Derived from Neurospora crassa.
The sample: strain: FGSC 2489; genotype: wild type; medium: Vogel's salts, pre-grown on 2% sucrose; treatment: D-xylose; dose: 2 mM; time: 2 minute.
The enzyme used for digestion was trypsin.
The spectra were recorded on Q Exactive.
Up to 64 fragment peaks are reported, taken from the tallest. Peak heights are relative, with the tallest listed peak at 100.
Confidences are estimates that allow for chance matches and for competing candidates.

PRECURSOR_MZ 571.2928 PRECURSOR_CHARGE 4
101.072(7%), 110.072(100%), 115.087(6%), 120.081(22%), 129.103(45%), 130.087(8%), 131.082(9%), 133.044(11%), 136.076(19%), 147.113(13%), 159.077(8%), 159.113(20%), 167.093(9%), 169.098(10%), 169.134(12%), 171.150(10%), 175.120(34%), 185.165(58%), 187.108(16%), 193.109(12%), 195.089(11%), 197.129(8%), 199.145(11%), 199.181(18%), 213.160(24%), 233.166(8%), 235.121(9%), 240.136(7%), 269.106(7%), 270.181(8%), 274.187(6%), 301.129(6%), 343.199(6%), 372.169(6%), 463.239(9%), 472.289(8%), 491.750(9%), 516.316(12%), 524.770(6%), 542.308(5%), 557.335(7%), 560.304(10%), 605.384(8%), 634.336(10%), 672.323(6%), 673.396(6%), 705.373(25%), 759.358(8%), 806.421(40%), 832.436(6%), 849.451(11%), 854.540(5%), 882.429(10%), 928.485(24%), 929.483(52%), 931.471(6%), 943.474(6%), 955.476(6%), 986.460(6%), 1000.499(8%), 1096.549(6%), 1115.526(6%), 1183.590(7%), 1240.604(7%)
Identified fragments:
| m/z | ion |
|---|---|
| 175.120 | y1 +R |
| 634.336 | y5 |
| 705.373 | y6 +A |
| 806.421 | y7 +T |
| 943.474 | y8 +H |
| 1000.499 | y9 +G |
| 1115.526 | y10 +D |
| 524.770 | y19++++ |
| 187.108 | b2 +VS |
| 759.358 | b7 |
| 955.476 | b9 +VP |
| 463.239 | y8-H2O++ |
| 491.750 | y9-H2O++ |
| 169.098 | b2-H2O |
| 240.136 | b3-H2O |
| 159.113 | a2 |
| 110.072 | immonium H |
| 133.044 | immonium C(cam) |
Putative peptide: VSAAC[Carbamidomethyl]NRVPVLDGHTAC[Carbamidomethyl]VSLR
Est. probability: 99%
Precursor mass error: +0.1 ppm; Share of listed intensity explained: 37%; Source protein: Aspartate-semialdehyde dehydrogenase (hom-1, Q7SF95); Protein positions: 238-258; Measured neutral mass: 2281.142 Da; Order not shown by the fragments: V1-S2, A3-R7, V8-P9, V10-L11, C17-L20